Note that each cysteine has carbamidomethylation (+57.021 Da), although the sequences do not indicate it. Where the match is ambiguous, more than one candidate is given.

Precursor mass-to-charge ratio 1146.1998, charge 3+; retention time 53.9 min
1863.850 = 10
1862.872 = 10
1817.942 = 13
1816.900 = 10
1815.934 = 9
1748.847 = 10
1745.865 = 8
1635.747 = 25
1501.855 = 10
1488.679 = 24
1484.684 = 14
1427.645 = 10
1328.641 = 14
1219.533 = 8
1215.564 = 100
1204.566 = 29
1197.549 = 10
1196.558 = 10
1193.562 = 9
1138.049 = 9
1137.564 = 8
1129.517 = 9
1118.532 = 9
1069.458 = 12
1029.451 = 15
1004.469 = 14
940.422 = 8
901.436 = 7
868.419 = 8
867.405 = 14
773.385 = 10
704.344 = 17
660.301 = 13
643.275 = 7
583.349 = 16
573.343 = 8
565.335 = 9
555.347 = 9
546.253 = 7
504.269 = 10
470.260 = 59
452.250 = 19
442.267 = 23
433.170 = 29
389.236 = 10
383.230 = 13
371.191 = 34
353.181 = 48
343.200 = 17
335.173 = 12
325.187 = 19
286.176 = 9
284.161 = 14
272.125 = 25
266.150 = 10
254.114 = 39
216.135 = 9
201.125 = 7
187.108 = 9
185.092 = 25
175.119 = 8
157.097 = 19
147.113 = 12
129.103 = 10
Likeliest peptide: SPSVVISDDEPGYDLNLFCIPNHYAEDLEK - confident
Chemical formula: C152H226N36O53S
Theoretical neutral mass: 3435.5817 Da
Error: -1.2 ppm
Share of listed intensity explained: 78%
Backbone bonds with an ion: 19 of 29
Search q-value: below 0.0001
Protein: Hypoxanthine-guanine phosphoribosyltransferase (HPRT1, Q3SZ18)
Taxon: Bos taurus
Identified fragments: y1-H2O (129.103) | y1 (147.113) | a2 (157.097) | b2 (185.092) | SV internal (187.108) | IS internal (201.125) | b3-H2O (254.114) | PSV-H2O internal (266.150) | b3 (272.125) | PSV internal (284.161) | SVV internal (286.176) | IPN internal (325.187) | a4 (343.200) | b4-H2O (353.181) | b4 (371.191) | PSVV internal (383.230) | y3 (389.236) | PGYD internal (433.170) | a5 (442.267) | b5-H2O (452.250) | b5 (470.260) | y4 (504.269) | PGYDL internal (546.253) | a6 (555.347) | b6-H2O (565.335) | b6 (583.349) | PGYDLN internal (660.301) | y6 (704.344) | y7 (867.405) | y8 (1004.469) | y9 (1118.532) | y10-H2O (1197.549) | y20++ (1204.566) | y10 (1215.564) | y11 (1328.641) | y24++ (1427.645) | y12 (1488.679) | y13 (1635.747) | y14 (1748.847) | y15 (1862.872)

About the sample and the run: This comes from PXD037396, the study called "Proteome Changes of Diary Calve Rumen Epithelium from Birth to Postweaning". The sample was sourced from Bos taurus. Sample details: strain: Holstein; material: rumen epithelium. The digesting enzyme was trypsin. Spectra were acquired by HCD fragmentation; the instrument was Q Exactive HF.